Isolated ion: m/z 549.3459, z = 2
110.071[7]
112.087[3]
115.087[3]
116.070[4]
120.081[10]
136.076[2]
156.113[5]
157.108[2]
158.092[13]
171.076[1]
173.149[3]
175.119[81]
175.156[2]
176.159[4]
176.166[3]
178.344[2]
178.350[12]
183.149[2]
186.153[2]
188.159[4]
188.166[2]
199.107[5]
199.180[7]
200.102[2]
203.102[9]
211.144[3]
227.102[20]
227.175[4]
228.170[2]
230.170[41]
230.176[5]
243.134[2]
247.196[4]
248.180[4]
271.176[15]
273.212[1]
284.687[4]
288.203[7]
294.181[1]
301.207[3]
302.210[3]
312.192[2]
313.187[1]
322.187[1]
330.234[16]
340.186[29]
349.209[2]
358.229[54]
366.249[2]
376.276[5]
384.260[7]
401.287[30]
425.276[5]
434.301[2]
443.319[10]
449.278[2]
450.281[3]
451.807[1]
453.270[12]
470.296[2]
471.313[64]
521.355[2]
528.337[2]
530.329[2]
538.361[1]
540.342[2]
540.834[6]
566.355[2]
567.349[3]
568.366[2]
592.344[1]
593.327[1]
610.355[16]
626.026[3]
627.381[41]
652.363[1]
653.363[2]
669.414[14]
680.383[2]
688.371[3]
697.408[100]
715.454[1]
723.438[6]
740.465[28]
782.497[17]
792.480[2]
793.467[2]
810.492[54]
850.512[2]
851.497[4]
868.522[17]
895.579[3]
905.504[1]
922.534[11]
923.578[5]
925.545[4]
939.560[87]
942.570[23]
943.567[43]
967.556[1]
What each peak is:
- 175.119: y(1)+
- 288.203: y(2)+
- 401.287: y(3)+
- 530.329: y(4)+
- 627.381: y(5)+
- 740.465: y(6)+
- 358.229: b(1)+
- 471.313: b(2)+
- 568.366: b(3)+
- 697.408: b(4)+
- 810.492: b(5)+
- 923.578: b(6)+
- 157.108: y(1)-H2O+
- 158.092: y(1)-NH3+
- 271.176: y(2)-NH3+
- 384.260: y(3)-NH3+
- 610.355: y(5)-NH3+
- 723.438: y(6)-NH3+
- 680.383: b(4)-NH3+
- 792.480: b(5)-H2O+
- 793.467: b(5)-NH3+
- 330.234: a(1)+
- 443.319: a(2)+
- 669.414: a(4)+
- 782.497: a(5)+
- 895.579: a(6)+
- 540.342: p-H2O++
- 540.834: p-NH3++
- 183.149: int LP-CO
- 199.107: int PE-CO
- 199.180: int IL-CO
- 211.144: int LP
- 227.102: int PE
- 227.175: int IL
- 243.134: int EI
- 340.186: int LPE
- 453.270: int LPEI
- 112.087: R-NH3 immonium
- 230.170: tag ion
Peptide: [TMT6plex]-QLPEILR
Reliability: low, 60%
Other possibilities: [TMT6plex]-QLPELIR, low, 40%

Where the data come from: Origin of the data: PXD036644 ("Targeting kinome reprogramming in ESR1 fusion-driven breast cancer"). Species in the dataset: Homo sapiens and Mus musculus. Sample conditions: material: patient-derived xenograft tumor; clinical group: ER-positive breast cancer; fraction: 05. The peptides come from proteins digested with trypsin. Run on LTQ Orbitrap, fragmented with HCD.